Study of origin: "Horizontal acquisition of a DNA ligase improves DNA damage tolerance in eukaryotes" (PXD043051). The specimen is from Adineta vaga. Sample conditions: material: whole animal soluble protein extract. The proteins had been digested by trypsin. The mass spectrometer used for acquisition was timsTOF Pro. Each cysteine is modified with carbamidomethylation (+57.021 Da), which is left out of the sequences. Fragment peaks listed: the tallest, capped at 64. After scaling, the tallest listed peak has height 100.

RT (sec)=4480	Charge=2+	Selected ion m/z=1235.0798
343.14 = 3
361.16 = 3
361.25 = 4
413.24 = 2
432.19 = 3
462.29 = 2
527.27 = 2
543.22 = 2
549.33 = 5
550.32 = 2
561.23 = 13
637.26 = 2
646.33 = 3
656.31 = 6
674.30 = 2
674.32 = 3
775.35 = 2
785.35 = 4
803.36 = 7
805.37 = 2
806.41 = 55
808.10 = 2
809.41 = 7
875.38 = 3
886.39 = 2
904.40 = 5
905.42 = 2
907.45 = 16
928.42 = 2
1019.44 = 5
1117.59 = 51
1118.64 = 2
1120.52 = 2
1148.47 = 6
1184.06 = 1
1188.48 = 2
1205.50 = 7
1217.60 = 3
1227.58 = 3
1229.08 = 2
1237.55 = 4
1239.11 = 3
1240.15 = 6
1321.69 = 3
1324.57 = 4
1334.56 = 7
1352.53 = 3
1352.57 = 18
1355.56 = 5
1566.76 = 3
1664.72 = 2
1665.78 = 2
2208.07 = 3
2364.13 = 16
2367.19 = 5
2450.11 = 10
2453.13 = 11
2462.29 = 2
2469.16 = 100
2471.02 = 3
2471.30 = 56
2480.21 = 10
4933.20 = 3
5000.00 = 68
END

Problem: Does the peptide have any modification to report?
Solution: No.

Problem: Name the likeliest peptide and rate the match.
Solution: CTVAELETDEGFPITPCSTLTK (confidence 99%)

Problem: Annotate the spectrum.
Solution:
- 343.14: b3-H2O
- 361.16: b3
- 361.25: y3
- 413.24: VAEL internal
- 432.19: b4
- 462.29: y4
- 543.22: b5-H2O
- 549.33: y5
- 561.23: b5
- 646.33: a6
- 656.31: b6-H2O
- 674.32: b6
- 785.35: b7-H2O
- 803.36: b7
- 806.41: y7
- 886.39: b8-H2O
- 904.40: b8
- 907.45: y8
- 1019.44: b9
- 1117.59: y10
- 1148.47: b10
- 1205.50: b11
- 1321.69: y12
- 1324.57: a12
- 1334.56: b12-H2O
- 1352.57: b12
- 2208.07: y20
- 2469.16: precursor

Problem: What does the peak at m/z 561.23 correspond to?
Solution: At m/z 561.23 the ion is b5, which denotes the first 5 residues (CTVAE), charge 1+.

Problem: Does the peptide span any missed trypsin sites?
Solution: Zero.

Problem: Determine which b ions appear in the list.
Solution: b3, b4, b5, b6, b7, b8, b9, b10, b11 and b12.